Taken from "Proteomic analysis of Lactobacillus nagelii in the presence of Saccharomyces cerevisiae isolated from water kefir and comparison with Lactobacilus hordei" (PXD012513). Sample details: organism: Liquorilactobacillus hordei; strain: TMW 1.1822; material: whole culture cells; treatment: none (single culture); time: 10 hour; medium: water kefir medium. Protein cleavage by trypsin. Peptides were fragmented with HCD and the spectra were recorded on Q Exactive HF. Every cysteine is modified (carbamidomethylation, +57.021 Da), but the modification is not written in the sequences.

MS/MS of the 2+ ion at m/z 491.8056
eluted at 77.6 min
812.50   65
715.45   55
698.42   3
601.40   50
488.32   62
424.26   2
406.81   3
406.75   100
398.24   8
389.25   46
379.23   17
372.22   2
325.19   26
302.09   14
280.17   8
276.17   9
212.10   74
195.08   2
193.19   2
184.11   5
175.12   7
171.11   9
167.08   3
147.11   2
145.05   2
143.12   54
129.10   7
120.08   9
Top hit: GIPNIVLTR (0.99)
PTMs: none; Chemical formula: C44H79N13O12; Precursor mass error: -0.5 ppm; Bonds covered: 7 of 8; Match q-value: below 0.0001; Source protein: PTS N-acetylgalactosamine transporter subunit IIB (BSQ49_04065, A0A3Q8CCS3); Location: 2-10; Taxon: Liquorilactobacillus hordei; Measured neutral mass: 981.597 Da; Residues the ladder does not order: G1-I2
Labelled peaks: 143.12 a2 | 171.11 b2 | 175.12 y1 | 184.11 internal-PN-CO | 212.10 internal-PN | 276.17 y2 | 325.19 internal-IPN | 372.22 y3-NH3 | 389.25 y3 | 398.24 y7-NH3++ | 406.75 y7++ | 424.26 internal-PNIV | 488.32 y4 | 601.40 y5 | 698.42 y6-NH3 | 715.45 y6 | 812.50 y7